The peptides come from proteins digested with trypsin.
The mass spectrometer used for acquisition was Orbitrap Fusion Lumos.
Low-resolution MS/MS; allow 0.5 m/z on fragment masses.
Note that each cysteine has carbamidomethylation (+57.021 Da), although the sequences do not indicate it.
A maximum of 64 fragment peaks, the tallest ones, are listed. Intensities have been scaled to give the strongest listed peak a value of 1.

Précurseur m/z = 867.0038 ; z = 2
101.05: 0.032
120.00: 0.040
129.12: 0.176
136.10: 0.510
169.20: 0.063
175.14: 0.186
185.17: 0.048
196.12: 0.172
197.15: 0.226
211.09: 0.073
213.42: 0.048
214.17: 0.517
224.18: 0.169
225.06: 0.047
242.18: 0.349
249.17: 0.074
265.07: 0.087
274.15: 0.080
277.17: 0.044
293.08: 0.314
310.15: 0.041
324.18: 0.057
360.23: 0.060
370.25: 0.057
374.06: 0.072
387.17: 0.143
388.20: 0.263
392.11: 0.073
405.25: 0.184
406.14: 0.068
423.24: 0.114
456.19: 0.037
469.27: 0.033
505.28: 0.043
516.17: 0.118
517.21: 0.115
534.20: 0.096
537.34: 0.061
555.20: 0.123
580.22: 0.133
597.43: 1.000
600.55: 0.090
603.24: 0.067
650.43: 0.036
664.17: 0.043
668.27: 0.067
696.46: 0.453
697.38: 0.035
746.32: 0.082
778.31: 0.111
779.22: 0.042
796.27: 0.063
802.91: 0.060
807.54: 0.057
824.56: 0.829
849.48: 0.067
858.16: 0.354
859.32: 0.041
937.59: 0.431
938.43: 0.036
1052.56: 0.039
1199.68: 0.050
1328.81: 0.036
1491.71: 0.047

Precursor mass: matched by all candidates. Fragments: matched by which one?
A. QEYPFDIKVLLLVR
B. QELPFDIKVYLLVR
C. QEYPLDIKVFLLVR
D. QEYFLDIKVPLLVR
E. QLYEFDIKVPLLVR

Selected: E, QLYEFDIKVPLLVR. For the b and y ions, the match counts are 4 for A, 4 for B, 6 for C, 11 for D and 19 for E.

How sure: secure, 99%
Fragment annotation:
101.05: a1
120.00: imm(F)
136.10: imm(Y)
175.14: y1
214.17: a2
224.18: b2-18
242.18: b2
274.15: y2
370.25: y3-17
387.17: b3-18 or y3
388.20: b3-17
405.25: b3
406.14: b3 isotope
469.27: y8^2
516.17: b4-18
534.20: b4
597.43: y5
600.55: y10^2
664.17: b5-17
696.46: y6
697.38: y6 isotope
746.32: y12^2
778.31: b6-18
796.27: b6
802.91: y13^2
807.54: y7-17
824.56: y7
858.16: precursor-18^2
937.59: y8
938.43: y8 isotope
1052.56: y9
1199.68: y10
1491.71: y12